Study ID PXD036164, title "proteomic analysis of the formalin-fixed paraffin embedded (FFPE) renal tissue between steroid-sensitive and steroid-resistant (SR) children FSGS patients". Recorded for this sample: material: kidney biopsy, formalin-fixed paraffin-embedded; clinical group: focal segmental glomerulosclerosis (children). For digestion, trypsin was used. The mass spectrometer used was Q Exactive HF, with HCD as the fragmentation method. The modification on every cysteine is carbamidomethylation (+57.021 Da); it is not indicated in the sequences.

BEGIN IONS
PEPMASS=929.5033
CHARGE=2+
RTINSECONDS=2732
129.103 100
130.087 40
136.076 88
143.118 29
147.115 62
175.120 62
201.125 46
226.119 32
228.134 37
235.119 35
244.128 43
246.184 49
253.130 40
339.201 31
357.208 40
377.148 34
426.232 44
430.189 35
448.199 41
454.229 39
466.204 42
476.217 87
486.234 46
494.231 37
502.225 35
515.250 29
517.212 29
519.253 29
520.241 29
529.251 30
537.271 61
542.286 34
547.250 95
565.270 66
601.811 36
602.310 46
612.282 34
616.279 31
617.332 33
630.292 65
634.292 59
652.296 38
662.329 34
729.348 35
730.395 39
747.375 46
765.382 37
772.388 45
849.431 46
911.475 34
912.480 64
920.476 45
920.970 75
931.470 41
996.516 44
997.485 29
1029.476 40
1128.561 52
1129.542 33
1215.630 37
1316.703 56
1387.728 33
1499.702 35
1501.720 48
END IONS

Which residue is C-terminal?
The residue is lysine (K).

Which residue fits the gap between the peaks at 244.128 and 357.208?
The spacing of 113.080 matches leucine or isoleucine (L/I), whose residue mass is 113.084.

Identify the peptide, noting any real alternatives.
KDINATEEQVLEEIVK
How sure: near certain, 99%

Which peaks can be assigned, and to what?
147.115 -> y(1) +K, 246.184 -> y(2) +V, 1215.630 -> y(10), 1316.703 -> y(11) +T, 1387.728 -> y(12) +A, 244.128 -> b(2) +KD, 357.208 -> b(3) +I, 542.286 -> b(5) +NA, 772.388 -> b(7) +TE, 1029.476 -> b(9) +EQ, 515.250 -> b(9)(2+), 1128.561 -> b(10) +V, 1499.702 -> b(13) +LEE, 129.103 -> y(1)-H2O, 130.087 -> y(1)-NH3, 226.119 -> b(2)-H2O, 339.201 -> b(3)-H2O, 454.229 -> b(4)-NH3, 920.476 -> precursor-H2O(2+), 920.970 -> precursor-NH3(2+)